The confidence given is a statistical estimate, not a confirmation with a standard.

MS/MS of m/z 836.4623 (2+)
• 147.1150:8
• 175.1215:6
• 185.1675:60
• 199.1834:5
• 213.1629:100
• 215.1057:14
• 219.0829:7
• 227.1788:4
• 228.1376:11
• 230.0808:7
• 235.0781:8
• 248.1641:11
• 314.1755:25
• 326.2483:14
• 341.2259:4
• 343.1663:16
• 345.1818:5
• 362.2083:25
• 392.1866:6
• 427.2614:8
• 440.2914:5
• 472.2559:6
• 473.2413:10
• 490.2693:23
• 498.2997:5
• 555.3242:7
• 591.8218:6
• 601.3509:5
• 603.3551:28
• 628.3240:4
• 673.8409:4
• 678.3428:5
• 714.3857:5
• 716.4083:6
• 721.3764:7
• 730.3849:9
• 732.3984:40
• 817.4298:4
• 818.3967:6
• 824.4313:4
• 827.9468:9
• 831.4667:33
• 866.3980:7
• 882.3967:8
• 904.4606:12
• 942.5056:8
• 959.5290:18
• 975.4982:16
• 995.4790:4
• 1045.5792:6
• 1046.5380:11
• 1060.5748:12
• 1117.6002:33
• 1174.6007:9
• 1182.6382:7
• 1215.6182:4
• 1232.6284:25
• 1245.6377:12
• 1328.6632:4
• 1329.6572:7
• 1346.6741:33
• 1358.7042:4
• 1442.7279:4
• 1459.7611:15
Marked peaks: [(147.1150, "y1+"), (248.1641, "y2+"), (362.2083, "y3+"), (490.2693, "y4+"), (603.3551, "y5+"), (732.3984, "y6+"), (831.4667, "y7+"), (959.5290, "y8+"), (1060.5748, "y9+"), (1117.6002, "y10+"), (1232.6284, "y11+"), (1346.6741, "y12+"), (673.8409, "y12++"), (1459.7611, "y13+"), (730.3849, "y13++"), (213.1629, "b2+"), (326.2483, "b3+"), (440.2914, "b4+"), (555.3242, "b5+"), (345.1818, "y3-NH3+"), (472.2559, "y4-H2O+"), (473.2413, "y4-NH3+"), (714.3857, "y6-H2O+"), (942.5056, "y8-NH3+"), (1328.6632, "y12-H2O+"), (1329.6572, "y12-NH3+"), (1442.7279, "y13-NH3+"), (721.3764, "y13-H2O++"), (824.4313, "b8-NH3+"), (185.1675, "a2+"), (827.9468, "precursor-NH3++"), (199.1834, "int. LL-CO"), (227.1788, "int. LL"), (228.1376, "int. LN"), (230.0808, "int. ND"), (341.2259, "int. LLN"), (343.1663, "int. LND")]
Candidate peptides: {"VLLNDGTQVELQNTK": "firm"}
Modified residues: none
Formula: C71H122N20O26
Calculated mass: 1670.8839 Da
Error: +15.6 ppm
Explained intensity: 74%
Bonds covered: 13 of 14
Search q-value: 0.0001
Organism: Brochothrix thermosphacta

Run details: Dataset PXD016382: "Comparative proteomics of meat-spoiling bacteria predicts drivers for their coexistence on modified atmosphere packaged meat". Sample conditions: material: bacterial cells; medium: meat simulation medium; time: exponential growth phase. The digest was prepared with trypsin. Fragment spectra were generated by HCD and measured on Q Exactive HF-X.